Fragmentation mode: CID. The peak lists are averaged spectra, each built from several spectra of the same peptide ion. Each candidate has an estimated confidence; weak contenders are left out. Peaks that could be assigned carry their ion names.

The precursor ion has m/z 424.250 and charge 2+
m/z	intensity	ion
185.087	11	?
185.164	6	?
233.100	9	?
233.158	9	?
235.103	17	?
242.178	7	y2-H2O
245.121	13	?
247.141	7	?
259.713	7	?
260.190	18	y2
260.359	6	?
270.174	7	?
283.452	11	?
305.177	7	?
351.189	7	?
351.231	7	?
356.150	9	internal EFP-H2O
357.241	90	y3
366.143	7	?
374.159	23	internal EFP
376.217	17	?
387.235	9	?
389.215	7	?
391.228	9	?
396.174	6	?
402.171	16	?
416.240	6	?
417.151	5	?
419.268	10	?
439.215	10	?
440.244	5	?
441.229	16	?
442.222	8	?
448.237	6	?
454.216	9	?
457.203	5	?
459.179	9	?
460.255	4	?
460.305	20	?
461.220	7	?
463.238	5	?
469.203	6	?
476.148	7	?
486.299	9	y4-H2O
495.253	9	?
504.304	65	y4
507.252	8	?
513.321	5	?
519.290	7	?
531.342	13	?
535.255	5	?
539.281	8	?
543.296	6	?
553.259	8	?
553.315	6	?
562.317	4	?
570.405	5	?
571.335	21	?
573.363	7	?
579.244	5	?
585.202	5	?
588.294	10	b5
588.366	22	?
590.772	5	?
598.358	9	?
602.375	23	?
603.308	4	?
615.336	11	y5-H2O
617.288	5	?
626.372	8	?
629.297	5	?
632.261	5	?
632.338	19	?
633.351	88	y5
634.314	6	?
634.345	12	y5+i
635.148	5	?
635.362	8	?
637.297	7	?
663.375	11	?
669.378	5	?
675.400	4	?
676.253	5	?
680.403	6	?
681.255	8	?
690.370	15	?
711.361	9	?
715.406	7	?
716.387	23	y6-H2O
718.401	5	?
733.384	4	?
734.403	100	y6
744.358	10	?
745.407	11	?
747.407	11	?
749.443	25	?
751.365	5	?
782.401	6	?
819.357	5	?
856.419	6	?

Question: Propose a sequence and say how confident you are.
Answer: LTEFPIK
Reliability: 99%